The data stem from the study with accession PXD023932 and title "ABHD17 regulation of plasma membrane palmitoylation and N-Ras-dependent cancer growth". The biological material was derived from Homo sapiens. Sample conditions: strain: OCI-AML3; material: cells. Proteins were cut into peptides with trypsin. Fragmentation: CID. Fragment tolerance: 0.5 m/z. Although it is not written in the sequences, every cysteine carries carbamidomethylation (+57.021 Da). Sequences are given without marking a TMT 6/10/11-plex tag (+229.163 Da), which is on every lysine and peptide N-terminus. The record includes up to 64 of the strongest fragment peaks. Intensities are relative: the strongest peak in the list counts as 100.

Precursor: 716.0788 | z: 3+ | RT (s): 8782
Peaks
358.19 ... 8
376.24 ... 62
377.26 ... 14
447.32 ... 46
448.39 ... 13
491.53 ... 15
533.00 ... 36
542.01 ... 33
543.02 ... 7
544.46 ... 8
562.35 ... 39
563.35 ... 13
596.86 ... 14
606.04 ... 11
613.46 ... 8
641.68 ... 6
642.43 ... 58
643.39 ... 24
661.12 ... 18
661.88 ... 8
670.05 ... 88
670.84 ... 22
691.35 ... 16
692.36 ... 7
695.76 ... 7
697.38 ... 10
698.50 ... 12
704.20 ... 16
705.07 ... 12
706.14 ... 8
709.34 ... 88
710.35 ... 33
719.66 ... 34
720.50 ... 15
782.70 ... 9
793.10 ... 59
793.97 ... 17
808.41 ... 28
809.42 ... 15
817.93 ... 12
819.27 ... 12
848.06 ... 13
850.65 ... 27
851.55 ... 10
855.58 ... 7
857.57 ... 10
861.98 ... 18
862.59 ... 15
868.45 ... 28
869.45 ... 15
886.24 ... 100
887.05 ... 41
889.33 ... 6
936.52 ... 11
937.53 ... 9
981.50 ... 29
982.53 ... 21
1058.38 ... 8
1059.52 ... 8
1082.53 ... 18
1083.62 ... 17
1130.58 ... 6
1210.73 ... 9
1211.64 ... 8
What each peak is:
* 376.24 = y1 +K
* 447.32 = y2 +A
* 562.35 = y3 +D
* 709.34 = y4 +F
* 808.41 = y5 +V
* 936.52 = y6 +Q
* 533.00 = y7++ +Q
* 642.43 = b4
* 868.45 = b6 +PE
* 981.50 = b7 +L
* 491.53 = b7++
* 1082.53 = b8 +T
* 542.01 = b8++
* 1210.73 = b9 +Q
* 606.04 = b9++
* 670.05 = b10++ +Q
* 719.66 = b11++ +V
* 793.10 = b12++ +F
* 850.65 = b13++ +D
* 886.24 = b14++ +A
* 358.19 = y1-H2O
* 691.35 = y4-H2O
* 596.86 = b9-H2O++
* 377.26 = y1 M+1
* 448.39 = y2 M+1
* 563.35 = y3 M+1
* 643.39 = b4 M+1
* 710.35 = y4 M+1
* 809.42 = y5 M+1
* 869.45 = b6 M+1
* 982.53 = b7 M+1
Peptide call: ALT[+27.9949]VPELTQQVFDAK
How sure: 0.85
Could also be: nothing close
Molecular formula: C92[13C]8H162N20[15N]2O29; Calculated monoisotopic mass: 2145.2087 Da; Precursor mass error: +2.7 ppm; Matched intensity: 72%; Bond coverage: 10 of 14; Taxon: Homo sapiens; Observed mass: 2145.215 Da